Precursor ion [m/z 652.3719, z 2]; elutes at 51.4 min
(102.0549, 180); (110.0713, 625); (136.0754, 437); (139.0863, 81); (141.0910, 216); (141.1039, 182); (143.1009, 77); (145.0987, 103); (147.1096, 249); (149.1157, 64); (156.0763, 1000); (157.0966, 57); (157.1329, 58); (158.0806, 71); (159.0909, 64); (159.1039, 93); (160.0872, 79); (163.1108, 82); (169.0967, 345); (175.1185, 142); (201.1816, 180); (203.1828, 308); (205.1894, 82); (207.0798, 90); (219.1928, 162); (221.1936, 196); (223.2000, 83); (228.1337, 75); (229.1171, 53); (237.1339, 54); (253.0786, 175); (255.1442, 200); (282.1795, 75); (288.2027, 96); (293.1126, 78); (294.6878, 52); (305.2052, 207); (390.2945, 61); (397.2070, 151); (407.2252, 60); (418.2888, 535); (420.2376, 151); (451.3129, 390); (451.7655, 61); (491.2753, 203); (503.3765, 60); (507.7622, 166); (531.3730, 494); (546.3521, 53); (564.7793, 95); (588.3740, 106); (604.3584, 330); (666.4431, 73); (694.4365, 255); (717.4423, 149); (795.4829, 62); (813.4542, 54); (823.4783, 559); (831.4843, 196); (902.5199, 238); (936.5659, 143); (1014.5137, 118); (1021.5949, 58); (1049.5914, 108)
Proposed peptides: {"[+304.2054]-DAIINAFVH": "near certain, 99%"}
Chemical formula: C53[13C]7H94N15[15N]O16; Calculated monoisotopic mass: 1302.7239 Da; Mass error: +4.1 ppm; Matched intensity: 30%; Backbone bonds with an ion: 8 of 8; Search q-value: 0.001; Protein match: Dynein heavy chain, cytoplasmic (C7M84_025389, A0A3R7PSP3); Position in protein: 3117-3125; Taxon: Penaeus vannamei; Measured neutral mass: 1302.729 Da
Explained peaks:
(102.0549, 180) [none]; (110.0713, 625) [immonium H]; (136.0754, 437) [none]; (139.0863, 81) [none]; (141.0910, 216) [none]; (141.1039, 182) [none]; (143.1009, 77) [none]; (145.0987, 103) [none]; (147.1096, 249) [none]; (149.1157, 64) [none]; (156.0763, 1000) [y1]; (157.0966, 57) [none]; (157.1329, 58) [none]; (158.0806, 71) [none]; (159.0909, 64) [none]; (159.1039, 93) [none]; (160.0872, 79) [none]; (163.1108, 82) [none]; (169.0967, 345) [none]; (175.1185, 142) [none]; (201.1816, 180) [none]; (203.1828, 308) [none]; (205.1894, 82) [none]; (207.0798, 90) [none]; (219.1928, 162) [none]; (221.1936, 196) [none]; (223.2000, 83) [none]; (228.1337, 75) [none]; (229.1171, 53) [none]; (237.1339, 54) [y2-H2O]; (253.0786, 175) [none]; (255.1442, 200) [y2]; (282.1795, 75) [none]; (288.2027, 96) [none]; (293.1126, 78) [none]; (294.6878, 52) [none]; (305.2052, 207) [none]; (390.2945, 61) [none]; (397.2070, 151) [none]; (407.2252, 60) [none]; (418.2888, 535) [none]; (420.2376, 151) [b1]; (451.3129, 390) [none]; (451.7655, 61) [none]; (491.2753, 203) [b2]; (503.3765, 60) [none]; (507.7622, 166) [none]; (531.3730, 494) [none]; (546.3521, 53) [none]; (564.7793, 95) [none]; (588.3740, 106) [none]; (604.3584, 330) [b3]; (666.4431, 73) [none]; (694.4365, 255) [none]; (717.4423, 149) [b4]; (795.4829, 62) [none]; (813.4542, 54) [y7]; (823.4783, 559) [none]; (831.4843, 196) [b5]; (902.5199, 238) [b6]; (936.5659, 143) [none]; (1014.5137, 118) [none]; (1021.5949, 58) [a7]; (1049.5914, 108) [b7]

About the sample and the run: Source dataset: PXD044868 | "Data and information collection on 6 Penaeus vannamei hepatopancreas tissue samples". The origin of the sample is Penaeus vannamei. Experimental condition: material: hepatopancreas; treatment: white spot syndrome virus infection; time: 12 h post infection. Digestion enzyme: trypsin. MS/MS acquired on Q Exactive HF.